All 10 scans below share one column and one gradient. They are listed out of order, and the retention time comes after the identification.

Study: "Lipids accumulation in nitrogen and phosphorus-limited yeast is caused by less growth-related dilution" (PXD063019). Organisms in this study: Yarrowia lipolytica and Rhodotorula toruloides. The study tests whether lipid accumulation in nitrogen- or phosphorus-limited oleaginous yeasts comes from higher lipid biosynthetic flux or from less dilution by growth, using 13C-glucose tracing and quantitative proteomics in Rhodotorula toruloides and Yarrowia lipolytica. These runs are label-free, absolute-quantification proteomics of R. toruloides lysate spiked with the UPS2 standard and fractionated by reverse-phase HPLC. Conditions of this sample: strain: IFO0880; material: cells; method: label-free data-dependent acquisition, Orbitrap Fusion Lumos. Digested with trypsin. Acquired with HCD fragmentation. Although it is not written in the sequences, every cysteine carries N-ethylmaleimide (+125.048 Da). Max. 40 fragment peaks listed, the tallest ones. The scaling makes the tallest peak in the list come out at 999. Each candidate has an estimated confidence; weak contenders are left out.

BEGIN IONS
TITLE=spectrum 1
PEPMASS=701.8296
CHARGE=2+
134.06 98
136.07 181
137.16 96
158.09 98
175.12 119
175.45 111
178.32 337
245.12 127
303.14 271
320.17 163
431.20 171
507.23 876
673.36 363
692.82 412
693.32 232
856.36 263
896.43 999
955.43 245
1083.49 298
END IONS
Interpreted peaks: [(136.07, "immonium Y"), (158.09, "y1-NH3"), (175.12, "y1"), (245.12, "y2-NH3"), (303.14, "b2-NH3"), (320.17, "b2"), (431.20, "b3-NH3"), (507.23, "y4"), (692.82, "parent-H2O²⁺"), (693.32, "parent-NH3²⁺"), (856.36, "y7"), (896.43, "b7"), (955.43, "y8"), (1083.49, "y9")]
Call: YRQVFSDNMSR
Reliability: high
Not ruled out: none found
Retention time: 32.3 min

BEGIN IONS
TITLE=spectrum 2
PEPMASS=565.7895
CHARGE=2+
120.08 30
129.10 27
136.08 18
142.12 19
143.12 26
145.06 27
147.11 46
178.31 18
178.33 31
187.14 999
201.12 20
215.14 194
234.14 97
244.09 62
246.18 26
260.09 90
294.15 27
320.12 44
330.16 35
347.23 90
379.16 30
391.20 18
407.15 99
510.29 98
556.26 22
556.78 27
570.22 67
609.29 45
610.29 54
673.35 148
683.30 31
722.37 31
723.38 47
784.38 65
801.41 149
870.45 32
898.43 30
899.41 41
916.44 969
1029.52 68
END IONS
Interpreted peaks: [(129.10, "y1-H2O"), (136.08, "immonium Y"), (147.11, "y1"), (187.14, "a2"), (201.12, "internal-LS"), (215.14, "b2"), (234.14, "y2"), (244.09, "internal-DQ"), (330.16, "b3"), (347.23, "y3"), (407.15, "internal-DQY"), (510.29, "y4"), (556.78, "parent-H2O²⁺"), (570.22, "internal-DQYY"), (673.35, "y5"), (784.38, "y6-NH3"), (801.41, "y6"), (898.43, "y7-H2O"), (899.41, "y7-NH3"), (916.44, "y7"), (1029.52, "y8")]
Call: TLDQYYLSK
Reliability: high
Not ruled out: none found
Retention time: 44.2 min

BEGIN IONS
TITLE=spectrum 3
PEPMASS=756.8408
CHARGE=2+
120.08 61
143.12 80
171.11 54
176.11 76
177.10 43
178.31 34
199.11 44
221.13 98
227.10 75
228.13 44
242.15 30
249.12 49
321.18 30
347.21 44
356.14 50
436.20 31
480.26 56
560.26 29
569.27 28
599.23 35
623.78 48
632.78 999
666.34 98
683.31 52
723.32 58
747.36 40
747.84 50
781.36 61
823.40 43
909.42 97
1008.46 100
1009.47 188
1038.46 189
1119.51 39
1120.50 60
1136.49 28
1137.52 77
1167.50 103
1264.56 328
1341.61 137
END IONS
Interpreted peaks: [(120.08, "immonium F"), (171.11, "internal-TP-CO"), (199.11, "internal-TP"), (221.13, "a2"), (227.10, "internal-PE"), (249.12, "b2"), (356.14, "internal-PEE"), (480.26, "y4"), (599.23, "internal-PEEQD"), (623.78, "y10-H2O²⁺"), (632.78, "y10²⁺"), (666.34, "y5"), (683.31, "y11²⁺"), (747.84, "parent-H2O²⁺"), (781.36, "y6"), (909.42, "y7"), (1038.46, "y8"), (1167.50, "y9"), (1264.56, "y10")]
Call: FTPEEQDWGFTR
Reliability: high
Not ruled out: none found
Retention time: 59.3 min

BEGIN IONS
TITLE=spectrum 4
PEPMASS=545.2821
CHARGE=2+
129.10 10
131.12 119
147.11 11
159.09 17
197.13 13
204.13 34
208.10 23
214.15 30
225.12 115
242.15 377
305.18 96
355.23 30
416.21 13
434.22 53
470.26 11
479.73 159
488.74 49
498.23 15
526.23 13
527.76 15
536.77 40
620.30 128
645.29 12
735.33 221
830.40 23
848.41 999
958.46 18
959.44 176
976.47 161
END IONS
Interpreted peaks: [(129.10, "y1-H2O"), (147.11, "y1"), (159.09, "immonium W"), (204.13, "y2"), (214.15, "a2"), (225.12, "b2-NH3"), (242.15, "b2"), (305.18, "y3"), (355.23, "b3"), (416.21, "y4-H2O"), (434.22, "y4"), (470.26, "b4"), (479.73, "y8-H2O²⁺"), (488.74, "y8²⁺"), (536.77, "parent-NH3²⁺"), (620.30, "y5"), (735.33, "y6"), (830.40, "y7-H2O"), (848.41, "y7"), (958.46, "y8-H2O"), (959.44, "y8-NH3"), (976.47, "y8")]
Call: IQLDWETGK
Reliability: high
Not ruled out: none found
Retention time: 53.7 min

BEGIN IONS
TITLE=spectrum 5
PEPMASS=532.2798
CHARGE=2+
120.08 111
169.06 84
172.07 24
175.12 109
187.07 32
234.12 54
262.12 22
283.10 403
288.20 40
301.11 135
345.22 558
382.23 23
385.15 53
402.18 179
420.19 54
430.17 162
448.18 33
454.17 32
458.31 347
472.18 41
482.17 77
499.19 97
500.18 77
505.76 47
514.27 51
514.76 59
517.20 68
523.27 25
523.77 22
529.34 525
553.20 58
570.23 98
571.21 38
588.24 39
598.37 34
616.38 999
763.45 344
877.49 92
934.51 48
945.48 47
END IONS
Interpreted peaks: [(120.08, "immonium F"), (169.06, "b2-H2O"), (172.07, "internal-GN"), (175.12, "y1"), (187.07, "b2"), (234.12, "internal-NF-CO"), (262.12, "internal-NF"), (283.10, "b3-H2O"), (288.20, "y2"), (301.11, "b3"), (345.22, "y3"), (382.23, "y7²⁺"), (420.19, "a4"), (430.17, "b4-H2O"), (448.18, "b4"), (458.31, "y4"), (517.20, "b5-H2O"), (523.27, "parent-H2O²⁺"), (523.77, "parent-NH3²⁺"), (529.34, "y5"), (588.24, "b6-H2O"), (598.37, "y6-H2O"), (616.38, "y6"), (763.45, "y7"), (877.49, "y8"), (934.51, "y9")]
Call: EGNFSAIGIR
Reliability: high
Not ruled out: none found
Retention time: 49.9 min

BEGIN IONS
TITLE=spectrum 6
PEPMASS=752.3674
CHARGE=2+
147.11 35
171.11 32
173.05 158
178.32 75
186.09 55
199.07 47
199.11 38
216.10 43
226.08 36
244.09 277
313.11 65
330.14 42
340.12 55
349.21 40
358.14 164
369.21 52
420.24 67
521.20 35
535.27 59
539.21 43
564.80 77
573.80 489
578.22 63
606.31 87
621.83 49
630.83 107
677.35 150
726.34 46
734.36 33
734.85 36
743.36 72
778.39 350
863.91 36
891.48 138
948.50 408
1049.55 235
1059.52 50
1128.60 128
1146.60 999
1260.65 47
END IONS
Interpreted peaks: [(147.11, "y1"), (171.11, "internal-GL"), (173.05, "b2"), (186.09, "internal-AN"), (199.11, "internal-PT"), (216.10, "a3"), (226.08, "b3-H2O"), (244.09, "b3"), (330.14, "a4"), (340.12, "b4-H2O"), (349.21, "y3"), (358.14, "b4"), (369.21, "internal-PTGL"), (420.24, "y4"), (535.27, "y5"), (539.21, "b6-NH3"), (564.80, "y12-H2O²⁺"), (573.80, "y12²⁺"), (606.31, "y6"), (621.83, "y13-H2O²⁺"), (630.83, "y13²⁺"), (677.35, "y7"), (726.34, "b8"), (743.36, "parent-H2O²⁺"), (778.39, "y8"), (891.48, "y9"), (948.50, "y10"), (1049.55, "y11"), (1128.60, "y12-H2O"), (1146.60, "y12"), (1260.65, "y13")]
Call: DGANPTGLTAADATTK
Reliability: high
Not ruled out: none found
Retention time: 37.2 min

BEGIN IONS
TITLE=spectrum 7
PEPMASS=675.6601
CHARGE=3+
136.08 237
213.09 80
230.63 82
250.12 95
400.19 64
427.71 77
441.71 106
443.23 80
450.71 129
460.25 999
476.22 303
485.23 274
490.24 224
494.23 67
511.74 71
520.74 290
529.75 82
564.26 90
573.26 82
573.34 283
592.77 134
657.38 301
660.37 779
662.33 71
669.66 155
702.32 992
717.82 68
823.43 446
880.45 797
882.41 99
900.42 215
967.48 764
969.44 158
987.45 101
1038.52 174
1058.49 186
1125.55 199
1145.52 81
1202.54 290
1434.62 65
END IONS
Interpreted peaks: [(136.08, "immonium Y"), (213.09, "internal-PD"), (230.63, "y4²⁺"), (400.19, "b7²⁺"), (441.71, "b8-H2O²⁺"), (443.23, "y4-NH3"), (450.71, "b8²⁺"), (460.25, "y4"), (485.23, "b9-H2O²⁺"), (490.24, "b4"), (494.23, "b9²⁺"), (520.74, "b10-H2O²⁺"), (529.75, "b10²⁺"), (564.26, "b11-H2O²⁺"), (573.26, "b11²⁺"), (573.34, "y5"), (592.77, "b12-H2O²⁺"), (660.37, "y6"), (662.33, "y13²⁺"), (669.66, "parent-H2O³⁺"), (702.32, "b6"), (717.82, "b14-H2O²⁺"), (823.43, "y7"), (880.45, "y8"), (882.41, "b8-H2O"), (900.42, "b8"), (967.48, "y9"), (969.44, "b9-H2O"), (987.45, "b9"), (1038.52, "y10"), (1058.49, "b10"), (1125.55, "y11"), (1145.52, "b11"), (1202.54, "b12"), (1434.62, "b14-H2O")]
Call: RFGEPDPTSASGYSLPSTR
Reliability: high
Not ruled out: none found
Retention time: 48.6 min

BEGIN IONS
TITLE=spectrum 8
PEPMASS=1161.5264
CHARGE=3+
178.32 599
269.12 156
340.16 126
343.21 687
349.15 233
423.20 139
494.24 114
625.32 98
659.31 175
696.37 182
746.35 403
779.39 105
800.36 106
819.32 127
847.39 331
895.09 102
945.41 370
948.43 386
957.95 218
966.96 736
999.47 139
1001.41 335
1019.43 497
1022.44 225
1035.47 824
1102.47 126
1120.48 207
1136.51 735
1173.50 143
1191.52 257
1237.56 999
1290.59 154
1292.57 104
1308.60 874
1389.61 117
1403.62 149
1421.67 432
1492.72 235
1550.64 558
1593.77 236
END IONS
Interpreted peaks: [(269.12, "internal-PGN"), (340.16, "internal-PGNA"), (343.21, "y3"), (349.15, "b3"), (659.31, "y6"), (746.35, "y7"), (819.32, "b7"), (847.39, "y8"), (948.43, "y9"), (957.95, "y20-H2O²⁺"), (966.96, "y20²⁺"), (1001.41, "b9-H2O"), (1019.43, "b9"), (1035.47, "y10"), (1102.47, "b10-H2O"), (1120.48, "b10"), (1136.51, "y11"), (1173.50, "b11-H2O"), (1191.52, "b11"), (1237.56, "y12"), (1290.59, "y13-H2O"), (1292.57, "b12"), (1308.60, "y13"), (1492.72, "y15"), (1550.64, "b14"), (1593.77, "y16")]
Call: YGQPEDETVTATEEPGNATALATTSTTSSNDPAR
Reliability: high
Not ruled out: none found
Retention time: 52.1 min

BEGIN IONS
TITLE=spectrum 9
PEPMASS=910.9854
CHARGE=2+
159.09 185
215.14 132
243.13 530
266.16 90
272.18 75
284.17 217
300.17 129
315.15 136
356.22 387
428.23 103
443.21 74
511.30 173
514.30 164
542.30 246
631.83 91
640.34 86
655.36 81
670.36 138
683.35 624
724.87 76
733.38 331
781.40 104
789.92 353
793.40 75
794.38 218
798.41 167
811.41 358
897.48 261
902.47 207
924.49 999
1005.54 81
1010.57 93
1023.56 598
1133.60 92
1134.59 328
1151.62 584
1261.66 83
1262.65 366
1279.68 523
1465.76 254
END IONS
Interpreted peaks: [(159.09, "immonium W"), (215.14, "a2"), (243.13, "b2"), (266.16, "y2-H2O"), (272.18, "internal-LW-CO"), (284.17, "y2"), (300.17, "internal-LW"), (315.15, "internal-WQ"), (356.22, "b3"), (428.23, "internal-LWQ"), (443.21, "internal-WQQ"), (511.30, "y4"), (514.30, "a4"), (542.30, "b4"), (631.83, "y11-NH3²⁺"), (640.34, "y11²⁺"), (670.36, "b5"), (683.35, "y6"), (724.87, "y12-NH3²⁺"), (733.38, "y12²⁺"), (789.92, "y13²⁺"), (793.40, "y7-H2O"), (794.38, "y7-NH3"), (798.41, "b6"), (811.41, "y7"), (897.48, "b7"), (902.47, "parent-NH3²⁺"), (924.49, "y8"), (1010.57, "b8"), (1023.56, "y9"), (1133.60, "y10-H2O"), (1134.59, "y10-NH3"), (1151.62, "y10"), (1261.66, "y11-H2O"), (1262.65, "y11-NH3"), (1279.68, "y11"), (1465.76, "y12")]
Call: LELWQQVLQGDNLHK
Reliability: high
Not ruled out: none found
Retention time: 75.3 min

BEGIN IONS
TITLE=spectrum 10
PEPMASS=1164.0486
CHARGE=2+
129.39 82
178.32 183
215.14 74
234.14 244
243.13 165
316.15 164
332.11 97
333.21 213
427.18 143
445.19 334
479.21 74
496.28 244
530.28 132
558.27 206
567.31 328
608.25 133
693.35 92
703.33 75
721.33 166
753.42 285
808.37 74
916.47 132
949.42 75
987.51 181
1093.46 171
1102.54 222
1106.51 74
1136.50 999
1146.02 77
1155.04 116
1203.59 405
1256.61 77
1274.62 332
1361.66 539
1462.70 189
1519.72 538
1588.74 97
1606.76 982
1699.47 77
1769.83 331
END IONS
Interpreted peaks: [(215.14, "a2"), (234.14, "y2"), (243.13, "b2"), (316.15, "internal-SDL"), (332.11, "internal-ESD"), (333.21, "y3"), (427.18, "b4-H2O"), (445.19, "b4"), (479.21, "internal-SDLY"), (496.28, "y4"), (530.28, "a5"), (558.27, "b5"), (567.31, "y5"), (703.33, "b6-H2O"), (721.33, "b6"), (753.42, "y7"), (808.37, "b7"), (916.47, "y8"), (987.51, "y9"), (1102.54, "y10"), (1106.51, "b11-H2O"), (1155.04, "parent-H2O²⁺"), (1203.59, "y11"), (1256.61, "y12-H2O"), (1274.62, "y12"), (1361.66, "y13"), (1462.70, "y14"), (1519.72, "y15"), (1588.74, "y16-H2O"), (1606.76, "y16"), (1769.83, "y17")]
Call: LESDLYSGTSATDAYSVAYVSK
Reliability: high
Not ruled out: none found
Retention time: 61.9 min